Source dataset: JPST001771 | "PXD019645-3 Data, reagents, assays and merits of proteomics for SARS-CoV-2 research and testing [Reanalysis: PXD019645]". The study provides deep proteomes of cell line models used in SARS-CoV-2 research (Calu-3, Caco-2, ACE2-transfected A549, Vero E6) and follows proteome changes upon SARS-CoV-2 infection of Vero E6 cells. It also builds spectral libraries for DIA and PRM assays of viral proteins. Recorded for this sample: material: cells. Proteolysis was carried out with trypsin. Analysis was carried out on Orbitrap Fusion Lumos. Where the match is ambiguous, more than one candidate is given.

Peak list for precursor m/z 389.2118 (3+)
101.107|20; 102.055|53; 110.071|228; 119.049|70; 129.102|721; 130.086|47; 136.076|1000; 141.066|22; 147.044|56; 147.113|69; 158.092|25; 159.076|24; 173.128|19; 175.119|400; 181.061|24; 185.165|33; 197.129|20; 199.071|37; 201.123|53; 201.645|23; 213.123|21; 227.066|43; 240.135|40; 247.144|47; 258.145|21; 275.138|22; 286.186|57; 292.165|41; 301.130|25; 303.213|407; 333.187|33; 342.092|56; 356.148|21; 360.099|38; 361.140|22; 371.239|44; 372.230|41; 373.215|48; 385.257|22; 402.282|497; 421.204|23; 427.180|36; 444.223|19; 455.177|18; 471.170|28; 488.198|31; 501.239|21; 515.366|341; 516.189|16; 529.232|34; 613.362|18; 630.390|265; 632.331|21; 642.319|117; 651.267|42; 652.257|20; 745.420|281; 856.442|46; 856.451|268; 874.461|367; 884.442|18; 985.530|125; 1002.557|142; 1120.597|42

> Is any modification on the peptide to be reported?
No modification to report.

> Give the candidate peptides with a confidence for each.
- YKEDDLVKR (0.99)

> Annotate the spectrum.
101.107 (immonium K), 102.055 (immonium E), 136.076 (immonium Y), 158.092 (y1-NH3), 175.119 (y1), 201.645 (y3++), 240.135 (internal-KE-H2O), 258.145 (internal-KE), 275.138 (b2-NH3), 286.186 (y2-NH3), 292.165 (b2), 303.213 (y2), 373.215 (y6++), 385.257 (y3-NH3), 402.282 (y3), 421.204 (b3), 488.198 (internal-KEDD), 515.366 (y4), 613.362 (y5-NH3), 630.390 (y5), 651.267 (b5), 745.420 (y6), 856.451 (y7-H2O), 874.461 (y7), 985.530 (y8-NH3), 1002.557 (y8)

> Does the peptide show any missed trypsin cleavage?
No cut occurred after K2 and K8, so the count is 2.

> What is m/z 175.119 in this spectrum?
m/z 175.119 is assigned as y1, that is, the last residue (R), charge 1+.